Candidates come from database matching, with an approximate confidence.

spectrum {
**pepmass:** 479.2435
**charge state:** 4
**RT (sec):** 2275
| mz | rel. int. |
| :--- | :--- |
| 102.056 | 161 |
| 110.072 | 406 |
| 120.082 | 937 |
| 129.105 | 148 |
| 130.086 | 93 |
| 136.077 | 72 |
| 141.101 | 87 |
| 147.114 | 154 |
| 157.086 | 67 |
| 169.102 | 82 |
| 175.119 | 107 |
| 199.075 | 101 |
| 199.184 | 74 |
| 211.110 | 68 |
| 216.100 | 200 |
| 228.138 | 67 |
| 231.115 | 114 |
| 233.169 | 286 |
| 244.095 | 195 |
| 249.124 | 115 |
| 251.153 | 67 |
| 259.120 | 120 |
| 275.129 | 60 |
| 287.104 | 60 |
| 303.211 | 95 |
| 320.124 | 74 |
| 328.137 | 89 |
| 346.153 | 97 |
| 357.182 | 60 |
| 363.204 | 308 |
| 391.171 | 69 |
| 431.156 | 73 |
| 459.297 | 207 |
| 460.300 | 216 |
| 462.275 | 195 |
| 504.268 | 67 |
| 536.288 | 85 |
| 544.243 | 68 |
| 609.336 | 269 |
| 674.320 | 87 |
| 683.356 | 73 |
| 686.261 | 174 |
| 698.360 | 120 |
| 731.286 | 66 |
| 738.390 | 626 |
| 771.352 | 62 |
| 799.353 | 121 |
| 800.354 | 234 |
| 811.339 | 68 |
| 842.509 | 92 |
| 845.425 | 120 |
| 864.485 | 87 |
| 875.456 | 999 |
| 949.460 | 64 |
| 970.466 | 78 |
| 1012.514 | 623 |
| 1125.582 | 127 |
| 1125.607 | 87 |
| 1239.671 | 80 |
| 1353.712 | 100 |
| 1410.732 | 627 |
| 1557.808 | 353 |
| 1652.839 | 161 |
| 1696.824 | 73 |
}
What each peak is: 102.056 -> imm. E | 110.072 -> imm. H | 120.082 -> imm. F | 175.119 -> y1 | 211.110 -> b2-17 | 216.100 -> NE-28 internal | 228.138 -> b2 | 244.095 -> NE internal | 251.153 -> LH internal | 275.129 -> HH internal | 357.182 -> b3 | 363.204 -> y3 | 391.171 -> NEF internal | 462.275 -> y4 | 544.243 -> b5-17 | 609.336 -> y5 | 738.390 -> y6 | 875.456 -> y7 | 1012.514 -> y8 | 1125.582 -> y9 | 1353.712 -> y11 | 1410.732 -> y12 | 1557.808 -> y13
Peptide candidates:
- INEFGDLLHHEFVSTR (99%)
PTMs: none | Calculated monoisotopic mass: 1912.9432 Da | Precursor mass error: +0.9 ppm | Explained intensity: 60%

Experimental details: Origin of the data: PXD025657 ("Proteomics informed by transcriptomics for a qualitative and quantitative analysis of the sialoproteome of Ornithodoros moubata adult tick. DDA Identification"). The sample is from Ornithodoros moubata. Experimental condition: material: saliva; time: adult. Proteolysis was carried out with trypsin. These spectra were measured on TripleTOF 6600.